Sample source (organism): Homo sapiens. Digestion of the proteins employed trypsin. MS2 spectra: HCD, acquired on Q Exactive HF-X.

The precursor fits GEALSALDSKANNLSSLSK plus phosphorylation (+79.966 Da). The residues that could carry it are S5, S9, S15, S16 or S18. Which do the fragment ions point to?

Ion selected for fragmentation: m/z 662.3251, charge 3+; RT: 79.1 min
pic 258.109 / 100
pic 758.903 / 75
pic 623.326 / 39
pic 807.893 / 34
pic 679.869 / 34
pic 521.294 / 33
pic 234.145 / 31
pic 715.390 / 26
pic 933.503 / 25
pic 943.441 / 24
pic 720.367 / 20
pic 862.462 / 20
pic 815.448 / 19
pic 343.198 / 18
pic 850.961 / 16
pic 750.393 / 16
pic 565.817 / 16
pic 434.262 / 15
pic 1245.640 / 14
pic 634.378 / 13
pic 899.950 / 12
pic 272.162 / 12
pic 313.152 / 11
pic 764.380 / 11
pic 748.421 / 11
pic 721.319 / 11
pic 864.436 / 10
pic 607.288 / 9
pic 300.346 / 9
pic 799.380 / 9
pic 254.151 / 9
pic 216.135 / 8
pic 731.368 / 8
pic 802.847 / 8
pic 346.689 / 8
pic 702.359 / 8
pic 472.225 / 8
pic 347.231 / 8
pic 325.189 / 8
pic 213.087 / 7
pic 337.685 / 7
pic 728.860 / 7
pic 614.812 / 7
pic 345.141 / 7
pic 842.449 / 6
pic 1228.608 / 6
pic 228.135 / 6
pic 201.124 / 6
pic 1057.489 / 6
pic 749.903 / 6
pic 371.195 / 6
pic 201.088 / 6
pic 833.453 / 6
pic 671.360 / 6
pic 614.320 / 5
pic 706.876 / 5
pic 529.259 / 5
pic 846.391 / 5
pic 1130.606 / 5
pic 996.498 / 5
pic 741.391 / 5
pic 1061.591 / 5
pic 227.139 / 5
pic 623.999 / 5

S9 bears the modification, and the peptide is GEALSALDS[+79.9663]KANNLSSLSK. y11++ at 614.812, y13++ at 728.860 and y14++ at 764.380 can be matched with the modification on S9, but not with it on S5. Fits S9, not S15: y5+ at 521.294, y8+ at 862.462 and y9+ at 933.503. The fragment evidence, y5+ at 521.294, y8+ at 862.462 and y9+ at 933.503, agrees with S9 but not with S16.

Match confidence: very high, 99%
Identified fragments: {"int. EA": 201.09, "int. LS": 201.12, "y2-H2O+": 216.14, "int. NL": 228.14, "y2+": 234.15, "int. ALS-H2O": 254.15, "b3+": 258.11, "int. ALS": 272.16, "a4+": 343.20, "y3+": 347.23, "b4+": 371.20, "y4+": 434.26, "y5+": 521.29, "b6+": 529.26, "y11-H3PO4++": 565.82, "y11++": 614.81, "y12-H3PO4++": 623.33, "y6+": 634.38, "y13-H3PO4++": 679.87, "y14-H3PO4++": 715.39, "y13++": 728.86, "y7+": 748.42, "y15-H3PO4++": 758.90, "y14++": 764.38, "y15-NH3++": 799.38, "y15++": 807.89, "y16-H3PO4++": 815.45, "y17-H3PO4++": 850.96, "y8+": 862.46, "y16++": 864.44, "y17++": 899.95, "y9+": 933.50, "y10+": 1061.59, "y11-H3PO4+": 1130.61, "y11+": 1228.61, "y12-H3PO4+": 1245.64}